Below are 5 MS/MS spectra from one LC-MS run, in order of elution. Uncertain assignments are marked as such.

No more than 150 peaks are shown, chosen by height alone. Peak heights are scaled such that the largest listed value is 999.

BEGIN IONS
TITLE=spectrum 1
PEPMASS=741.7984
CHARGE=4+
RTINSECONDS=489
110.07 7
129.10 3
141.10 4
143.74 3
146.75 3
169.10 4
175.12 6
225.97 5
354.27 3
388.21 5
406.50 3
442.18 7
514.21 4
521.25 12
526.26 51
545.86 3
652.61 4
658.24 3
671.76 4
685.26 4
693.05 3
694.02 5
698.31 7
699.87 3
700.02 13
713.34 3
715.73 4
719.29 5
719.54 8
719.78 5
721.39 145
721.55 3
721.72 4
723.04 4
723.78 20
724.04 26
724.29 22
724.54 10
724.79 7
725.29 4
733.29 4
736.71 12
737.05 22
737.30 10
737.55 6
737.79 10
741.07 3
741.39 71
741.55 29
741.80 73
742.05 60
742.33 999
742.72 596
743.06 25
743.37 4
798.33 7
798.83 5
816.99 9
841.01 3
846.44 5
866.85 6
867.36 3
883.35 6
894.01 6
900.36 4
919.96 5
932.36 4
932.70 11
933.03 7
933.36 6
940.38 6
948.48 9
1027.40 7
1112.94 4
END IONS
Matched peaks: 110.07 -> immonium H | 141.10 -> a2 | 169.10 -> b2 | 175.12 -> y1 | 442.18 -> y6++ | 514.21 -> y8++ | 658.24 -> y4 | 723.78 -> y24++++ | 724.04 -> y24++++ 13C | 724.29 -> y24++++ 13C2 | 724.54 -> y24++++ 13C3 | 737.05 -> precursor-H2O++++ | 737.30 -> precursor-NH3++++ | 737.55 -> precursor-NH3++++ 13C | 737.79 -> precursor-NH3++++ 13C2 | 798.33 -> y13++ | 798.83 -> y13++ 13C | 816.99 -> y20+++ | 866.85 -> y14++ | 883.35 -> y6 | 894.01 -> y22+++ | 900.36 -> b16++ | 932.36 -> y23+++ | 932.70 -> y23+++ 13C | 933.03 -> y23+++ 13C2 | 933.36 -> y23+++ 13C3 | 940.38 -> y7 | 1027.40 -> y8 | 1112.94 -> y18++
Candidate peptides:
#1 APDC(+57.02)ASHGC(+57.02)QFHC(+57.02)AVTHSGPQC(+57.02)YC(+57.02)R picked at isotope +1 (secure, 99%)

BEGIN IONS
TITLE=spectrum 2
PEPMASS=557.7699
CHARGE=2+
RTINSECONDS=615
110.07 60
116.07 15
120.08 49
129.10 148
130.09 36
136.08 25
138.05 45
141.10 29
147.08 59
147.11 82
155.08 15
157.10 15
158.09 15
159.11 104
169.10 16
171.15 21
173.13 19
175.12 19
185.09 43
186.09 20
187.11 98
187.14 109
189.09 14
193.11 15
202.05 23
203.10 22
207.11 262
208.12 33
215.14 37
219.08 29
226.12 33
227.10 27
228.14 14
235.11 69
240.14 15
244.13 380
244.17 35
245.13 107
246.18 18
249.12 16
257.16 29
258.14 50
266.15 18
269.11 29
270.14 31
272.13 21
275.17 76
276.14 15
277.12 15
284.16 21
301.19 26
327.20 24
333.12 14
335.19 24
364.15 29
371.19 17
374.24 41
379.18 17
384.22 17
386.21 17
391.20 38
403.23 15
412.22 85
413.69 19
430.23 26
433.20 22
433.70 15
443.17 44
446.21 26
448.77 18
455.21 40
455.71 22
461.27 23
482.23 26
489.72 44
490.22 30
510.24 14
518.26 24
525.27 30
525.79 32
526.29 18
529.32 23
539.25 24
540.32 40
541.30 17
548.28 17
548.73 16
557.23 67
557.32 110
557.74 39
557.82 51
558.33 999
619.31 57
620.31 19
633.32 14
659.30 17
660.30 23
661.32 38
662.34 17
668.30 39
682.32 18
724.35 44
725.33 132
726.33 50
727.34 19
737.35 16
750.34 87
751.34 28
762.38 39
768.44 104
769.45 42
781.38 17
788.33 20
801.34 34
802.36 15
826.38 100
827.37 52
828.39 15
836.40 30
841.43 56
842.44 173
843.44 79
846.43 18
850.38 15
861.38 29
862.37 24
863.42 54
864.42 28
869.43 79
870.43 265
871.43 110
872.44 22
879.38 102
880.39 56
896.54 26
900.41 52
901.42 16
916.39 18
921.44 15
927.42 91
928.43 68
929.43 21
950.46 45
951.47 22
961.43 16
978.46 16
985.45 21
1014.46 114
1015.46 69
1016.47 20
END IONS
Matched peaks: 129.10 -> y1-H2O | 130.09 -> y1-NH3 | 147.11 -> y1 | 159.11 -> a2 | 169.10 -> b2-H2O | 187.11 -> b2 | 270.14 -> b3-H2O | 335.19 -> y3 | 371.19 -> b4-H2O | 413.69 -> y7++ | 455.21 -> y8-H2O++ | 455.71 -> y8-H2O++ 13C | 482.23 -> y4 | 525.27 -> precursor-CH4SO++ | 668.30 -> y5 | 725.33 -> y6 | 762.38 -> y7-CH4SO | 826.38 -> y7 | 827.37 -> y7 13C | 927.42 -> y8 | 928.43 -> y8 13C | 929.43 -> y8 13C2 | 950.46 -> y9-CH4SO | 951.47 -> y9-CH4SO 13C | 1014.46 -> y9 | 1015.46 -> y9 13C | 1016.47 -> y9 13C2
Candidate peptides:
#1 VSTTGWM(+15.99)STK picked at isotope +1 (secure, 99%)

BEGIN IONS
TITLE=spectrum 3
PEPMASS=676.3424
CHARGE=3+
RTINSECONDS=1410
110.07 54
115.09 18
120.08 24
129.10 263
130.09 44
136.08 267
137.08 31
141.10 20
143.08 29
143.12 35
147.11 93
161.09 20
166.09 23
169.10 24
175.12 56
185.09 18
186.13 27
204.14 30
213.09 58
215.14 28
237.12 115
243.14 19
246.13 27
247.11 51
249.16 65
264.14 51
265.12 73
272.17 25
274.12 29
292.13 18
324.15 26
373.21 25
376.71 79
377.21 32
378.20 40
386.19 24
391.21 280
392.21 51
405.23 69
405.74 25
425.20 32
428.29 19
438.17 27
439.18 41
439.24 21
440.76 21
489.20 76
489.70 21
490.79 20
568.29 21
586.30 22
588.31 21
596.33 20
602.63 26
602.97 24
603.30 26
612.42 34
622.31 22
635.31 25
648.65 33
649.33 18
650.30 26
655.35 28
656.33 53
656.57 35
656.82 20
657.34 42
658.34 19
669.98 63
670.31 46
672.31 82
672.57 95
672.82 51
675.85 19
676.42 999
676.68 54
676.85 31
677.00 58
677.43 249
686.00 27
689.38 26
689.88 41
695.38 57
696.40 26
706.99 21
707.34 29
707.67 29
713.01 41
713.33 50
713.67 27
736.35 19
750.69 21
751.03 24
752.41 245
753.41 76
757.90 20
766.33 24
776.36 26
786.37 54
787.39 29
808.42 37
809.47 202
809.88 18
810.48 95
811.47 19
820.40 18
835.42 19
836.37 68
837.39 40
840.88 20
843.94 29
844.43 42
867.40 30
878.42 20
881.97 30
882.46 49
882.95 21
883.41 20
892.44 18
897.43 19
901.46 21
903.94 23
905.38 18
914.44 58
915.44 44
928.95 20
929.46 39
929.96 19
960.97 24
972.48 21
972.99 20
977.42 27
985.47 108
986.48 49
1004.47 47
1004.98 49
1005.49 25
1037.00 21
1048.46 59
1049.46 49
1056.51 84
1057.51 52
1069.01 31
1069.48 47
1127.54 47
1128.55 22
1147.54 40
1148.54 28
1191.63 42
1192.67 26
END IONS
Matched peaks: 110.07 -> immonium H | 120.08 -> immonium F | 129.10 -> y1-H2O | 130.09 -> y1-NH3 | 136.08 -> immonium Y | 137.08 -> immonium Y 13C | 147.11 -> y1 | 237.12 -> a2 | 247.11 -> b2-H2O | 265.12 -> b2 | 376.71 -> y7++ | 386.19 -> internal-FTH | 440.76 -> y8++ | 596.33 -> y11++ | 650.30 -> b5 | 655.35 -> y6 | 689.38 -> y12++ | 689.88 -> y12++ 13C | 752.41 -> y7 | 753.41 -> y7 13C | 757.90 -> y13++ | 808.42 -> y14++ | 836.37 -> b6 | 881.97 -> y15++ | 882.46 -> y15++ 13C | 1048.46 -> b8 | 1049.46 -> b8 13C | 1147.54 -> b9 | 1148.54 -> b9 13C | 1191.63 -> y11
Candidate peptides:
#1 TYFTHWPDVKPGSAH(+57.02)VK (favoured, 70%)
#2 something else (outside chance, 30%)

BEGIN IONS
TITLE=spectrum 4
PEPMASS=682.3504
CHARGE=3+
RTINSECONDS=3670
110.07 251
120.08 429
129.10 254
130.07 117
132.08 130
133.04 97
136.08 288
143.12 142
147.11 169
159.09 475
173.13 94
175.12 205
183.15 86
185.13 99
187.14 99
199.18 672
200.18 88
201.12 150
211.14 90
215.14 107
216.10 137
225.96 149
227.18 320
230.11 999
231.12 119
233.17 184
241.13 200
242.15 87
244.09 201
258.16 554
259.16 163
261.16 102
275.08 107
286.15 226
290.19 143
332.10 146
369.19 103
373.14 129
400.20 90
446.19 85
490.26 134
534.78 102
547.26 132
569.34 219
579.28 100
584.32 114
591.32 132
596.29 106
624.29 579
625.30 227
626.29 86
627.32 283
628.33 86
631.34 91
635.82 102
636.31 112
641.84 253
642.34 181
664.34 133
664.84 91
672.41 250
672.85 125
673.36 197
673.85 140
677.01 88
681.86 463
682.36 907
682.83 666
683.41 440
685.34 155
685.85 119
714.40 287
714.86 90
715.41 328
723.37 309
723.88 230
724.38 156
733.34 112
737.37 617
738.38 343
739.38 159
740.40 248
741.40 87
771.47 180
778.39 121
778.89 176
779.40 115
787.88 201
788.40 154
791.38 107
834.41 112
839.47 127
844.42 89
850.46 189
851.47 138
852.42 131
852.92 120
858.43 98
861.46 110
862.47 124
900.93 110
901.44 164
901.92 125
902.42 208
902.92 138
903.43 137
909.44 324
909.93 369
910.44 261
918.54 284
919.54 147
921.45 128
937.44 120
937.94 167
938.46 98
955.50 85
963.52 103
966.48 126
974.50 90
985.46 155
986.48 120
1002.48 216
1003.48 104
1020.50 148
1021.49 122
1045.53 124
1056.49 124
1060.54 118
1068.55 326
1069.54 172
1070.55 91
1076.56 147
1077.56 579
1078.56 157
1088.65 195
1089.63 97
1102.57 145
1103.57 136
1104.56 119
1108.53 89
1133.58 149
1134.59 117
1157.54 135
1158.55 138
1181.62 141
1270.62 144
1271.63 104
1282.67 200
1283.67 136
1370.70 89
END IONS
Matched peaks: 110.07 -> immonium H | 136.08 -> immonium Y | 175.12 -> y1 | 199.18 -> a2 | 200.18 -> a2 13C | 227.18 -> b2 | 258.16 -> y2-H2O | 259.16 -> y2-H2O 13C | 373.14 -> internal-NEE | 490.26 -> y4 | 534.78 -> y9++ | 591.32 -> y10++ | 627.32 -> y5 | 628.33 -> y5 13C | 641.84 -> y11++ | 642.34 -> y11++ 13C | 714.86 -> y12-NH3++ | 723.37 -> y12++ | 723.88 -> y12++ 13C | 724.38 -> y12++ 13C2 | 740.40 -> y6 | 778.89 -> y13-H2O++ | 787.88 -> y13++ | 839.47 -> y7 | 852.42 -> y14++ | 852.92 -> y14++ 13C | 900.93 -> y15-NH3++ | 901.44 -> y15-NH3++ 13C | 909.44 -> y15++ | 1068.55 -> y9 | 1069.54 -> y9 13C | 1070.55 -> y9 13C2 | 1181.62 -> y10 | 1282.67 -> y11 | 1283.67 -> y11 13C
Candidate peptides:
#1 ILNEEYTLNDVLHDVTR picked at isotope +1 (secure, 99%)

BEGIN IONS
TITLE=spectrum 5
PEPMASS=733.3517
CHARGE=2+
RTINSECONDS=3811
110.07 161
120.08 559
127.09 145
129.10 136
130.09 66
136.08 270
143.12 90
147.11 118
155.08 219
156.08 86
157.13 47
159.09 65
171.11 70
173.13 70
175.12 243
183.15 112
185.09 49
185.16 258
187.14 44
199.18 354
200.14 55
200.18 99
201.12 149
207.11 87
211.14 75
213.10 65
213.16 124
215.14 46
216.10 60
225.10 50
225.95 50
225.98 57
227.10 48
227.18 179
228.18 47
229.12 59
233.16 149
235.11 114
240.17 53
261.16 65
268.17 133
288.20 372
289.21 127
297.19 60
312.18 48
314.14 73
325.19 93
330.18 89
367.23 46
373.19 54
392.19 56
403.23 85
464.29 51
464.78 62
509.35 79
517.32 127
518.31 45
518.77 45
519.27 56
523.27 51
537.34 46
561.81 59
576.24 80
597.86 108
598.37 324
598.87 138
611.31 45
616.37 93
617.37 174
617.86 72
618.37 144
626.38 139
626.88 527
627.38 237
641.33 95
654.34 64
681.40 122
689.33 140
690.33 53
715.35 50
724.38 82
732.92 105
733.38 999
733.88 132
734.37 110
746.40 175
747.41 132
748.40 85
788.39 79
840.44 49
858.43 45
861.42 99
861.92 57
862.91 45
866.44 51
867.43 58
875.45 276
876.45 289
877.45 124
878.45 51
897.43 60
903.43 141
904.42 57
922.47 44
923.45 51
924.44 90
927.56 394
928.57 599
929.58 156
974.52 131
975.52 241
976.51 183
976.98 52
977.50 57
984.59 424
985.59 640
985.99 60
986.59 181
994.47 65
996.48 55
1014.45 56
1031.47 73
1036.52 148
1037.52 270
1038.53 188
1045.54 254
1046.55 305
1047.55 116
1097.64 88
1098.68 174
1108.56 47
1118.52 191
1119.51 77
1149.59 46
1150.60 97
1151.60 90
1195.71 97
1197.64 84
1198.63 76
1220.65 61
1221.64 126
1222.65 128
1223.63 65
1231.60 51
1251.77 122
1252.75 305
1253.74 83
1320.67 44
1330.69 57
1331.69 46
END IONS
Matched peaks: 110.07 -> immonium H | 120.08 -> immonium F | 156.08 -> y1 | 207.11 -> a2 | 213.10 -> y2 | 235.11 -> b2 | 314.14 -> y3 | 330.18 -> b3-H2O | 576.24 -> y5 | 689.33 -> y6 | 690.33 -> y6 13C | 788.39 -> y7 | 903.43 -> y8 | 1014.45 -> y9-NH3 | 1031.47 -> y9 | 1118.52 -> y10 | 1231.60 -> y11
Candidate peptides:
#1 FSLSQDVIDFTGH (probable, 90%)

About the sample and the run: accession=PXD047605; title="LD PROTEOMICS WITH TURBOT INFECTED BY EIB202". Origin (species): Scophthalmus maximus. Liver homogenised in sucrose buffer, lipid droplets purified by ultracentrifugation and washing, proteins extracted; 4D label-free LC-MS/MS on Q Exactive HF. The sample: material: liver lipid droplets; time: 48 hours post-injection; treatment: PBS injection (control). Digested with trypsin. Fragmentation by HCD; spectra measured on Q Exactive HF.